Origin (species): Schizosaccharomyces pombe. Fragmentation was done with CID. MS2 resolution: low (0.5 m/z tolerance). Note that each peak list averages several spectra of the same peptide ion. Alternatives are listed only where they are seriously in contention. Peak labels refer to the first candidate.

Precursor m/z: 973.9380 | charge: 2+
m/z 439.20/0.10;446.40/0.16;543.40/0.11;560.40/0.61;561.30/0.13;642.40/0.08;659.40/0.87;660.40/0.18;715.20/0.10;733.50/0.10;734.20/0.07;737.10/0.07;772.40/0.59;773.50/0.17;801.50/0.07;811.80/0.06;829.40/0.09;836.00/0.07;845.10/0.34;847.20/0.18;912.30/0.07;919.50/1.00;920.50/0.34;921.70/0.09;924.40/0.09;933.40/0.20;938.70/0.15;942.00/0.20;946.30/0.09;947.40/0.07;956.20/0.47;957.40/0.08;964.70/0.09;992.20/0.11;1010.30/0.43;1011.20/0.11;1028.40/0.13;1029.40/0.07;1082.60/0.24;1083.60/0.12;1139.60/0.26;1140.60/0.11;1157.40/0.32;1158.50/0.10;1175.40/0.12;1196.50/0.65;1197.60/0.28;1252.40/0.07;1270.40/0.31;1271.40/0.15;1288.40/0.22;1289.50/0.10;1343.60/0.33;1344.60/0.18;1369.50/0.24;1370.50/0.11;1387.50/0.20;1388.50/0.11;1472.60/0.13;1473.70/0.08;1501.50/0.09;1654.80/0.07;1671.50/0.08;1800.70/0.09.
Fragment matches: y4 446.40, y5 +N 560.40, y6 +V 659.40, y7 +I 772.40, y8 +F 919.50, y9 +Y 1082.60, y10 +G 1139.60, y11 +G 1196.50, y12 +M(ox) 1343.60, y13 +E 1472.60, y13^2+ 737.10, y14^2+ +E 801.50, y15^2+ +S 845.10, b9 1028.40, b10 +F 1175.40, b11 +I 1288.40, b12 +V 1387.50, b13 +N 1501.50, b16 +GIE 1800.70, y6-17 642.40, y15-18^2+ 836.00, b6-17 734.20, b8-18 847.20, b9-18 1010.30, b10-18 1157.40, b11-18 1270.40, b12-18 1369.50, b15-17 1654.80, y5 isotope 561.30, y6 isotope 660.40, y7 isotope 773.50, y8 isotope 920.50, b9-18 isotope 1011.20, b9 isotope 1029.40, y9 isotope 1083.60, y10 isotope 1140.60, b10-18 isotope 1158.50, y11 isotope 1197.60, b11-18 isotope 1271.40, b11 isotope 1289.50, y12 isotope 1344.60, b12-18 isotope 1370.50, b12 isotope 1388.50, y13 isotope 1473.70
Best hit: EESEEM(ox)GGYFIVNGIEK (near certain)
PTMs: oxidation on M6
Elemental formula: C84H127N19O32S
Monoisotopic mass: 1945.8615 Da
Cleavages seen: 13 of 16
Taxon: Schizosaccharomyces pombe